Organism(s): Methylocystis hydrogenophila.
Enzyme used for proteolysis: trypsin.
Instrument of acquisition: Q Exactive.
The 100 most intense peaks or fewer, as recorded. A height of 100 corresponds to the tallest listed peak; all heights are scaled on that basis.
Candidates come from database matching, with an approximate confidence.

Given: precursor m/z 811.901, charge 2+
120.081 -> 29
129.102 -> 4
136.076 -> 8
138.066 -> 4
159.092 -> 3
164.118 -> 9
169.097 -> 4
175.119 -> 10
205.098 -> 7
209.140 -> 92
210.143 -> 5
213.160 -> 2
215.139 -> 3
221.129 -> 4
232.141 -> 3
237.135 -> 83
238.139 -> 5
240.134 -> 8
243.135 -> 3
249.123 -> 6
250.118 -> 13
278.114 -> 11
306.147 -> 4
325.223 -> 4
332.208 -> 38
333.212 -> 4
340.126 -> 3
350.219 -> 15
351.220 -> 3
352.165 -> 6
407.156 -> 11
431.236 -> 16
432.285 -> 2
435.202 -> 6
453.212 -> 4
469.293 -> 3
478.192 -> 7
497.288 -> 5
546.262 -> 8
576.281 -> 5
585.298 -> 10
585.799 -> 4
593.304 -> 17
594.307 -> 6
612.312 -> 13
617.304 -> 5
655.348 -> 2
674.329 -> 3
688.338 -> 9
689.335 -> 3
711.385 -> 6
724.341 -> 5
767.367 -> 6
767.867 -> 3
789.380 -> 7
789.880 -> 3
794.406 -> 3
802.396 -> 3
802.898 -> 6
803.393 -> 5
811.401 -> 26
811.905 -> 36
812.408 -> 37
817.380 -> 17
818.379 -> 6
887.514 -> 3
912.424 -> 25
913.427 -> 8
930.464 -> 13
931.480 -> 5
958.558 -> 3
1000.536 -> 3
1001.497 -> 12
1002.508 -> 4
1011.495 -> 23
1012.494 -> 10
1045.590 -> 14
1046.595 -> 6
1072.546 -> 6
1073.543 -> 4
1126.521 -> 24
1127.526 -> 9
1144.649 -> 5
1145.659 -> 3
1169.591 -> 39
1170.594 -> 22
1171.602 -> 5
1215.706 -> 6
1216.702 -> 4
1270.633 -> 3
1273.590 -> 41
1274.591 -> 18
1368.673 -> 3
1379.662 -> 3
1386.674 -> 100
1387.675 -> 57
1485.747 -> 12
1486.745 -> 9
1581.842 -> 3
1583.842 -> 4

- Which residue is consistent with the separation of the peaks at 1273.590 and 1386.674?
  They sit 113.084 apart, and that matches leucine or isoleucine (L/I) (residue mass 113.084).

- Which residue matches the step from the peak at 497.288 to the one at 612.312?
  The match is aspartate (D): gap 115.024, residue mass 115.027.

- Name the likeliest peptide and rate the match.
  HVLFDVTSMPTYGR 0.99

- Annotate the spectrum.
  120.081 is immonium F; 136.076 is immonium Y; 175.119 is y1; 209.140 is a2; 210.143 is a2 isotope; 213.160 is int VL; 232.141 is y2; 237.135 is b2; 238.139 is b2 isotope; 332.208 is b3-18; 333.212 is b3-18 isotope; 350.219 is b3; 351.220 is b3 isotope; 469.293 is a4; 497.288 is b4; 576.281 is y5-17; 593.304 is y5; 594.307 is y5 isotope; 612.312 is b5; 711.385 is b6; 724.341 is y6; 802.898 is precursor-18^2; 803.393 is precursor-18^2 isotope; 811.905 is precursor^2; 812.408 is precursor^2 isotope; 912.424 is y8; 913.427 is y8 isotope; 1011.495 is y9; 1012.494 is y9 isotope; 1126.521 is y10; 1127.526 is y10 isotope; 1273.590 is y11; 1274.591 is y11 isotope; 1368.673 is y12-18; 1386.674 is y12; 1387.675 is y12 isotope; 1485.747 is y13; 1486.745 is y13 isotope
Probably co-isolated: FGFTPAAIEAADNAAR [z=2] - 205.098 is b2; 352.165 is b3; 431.236 is y4; 453.212 is b4; 546.262 is y5; 617.304 is y6; 688.338 is y7; 817.380 is y8; 930.464 is y9; 1001.497 is y10; 1072.546 is y11; 1169.591 is y12; 1270.633 is y13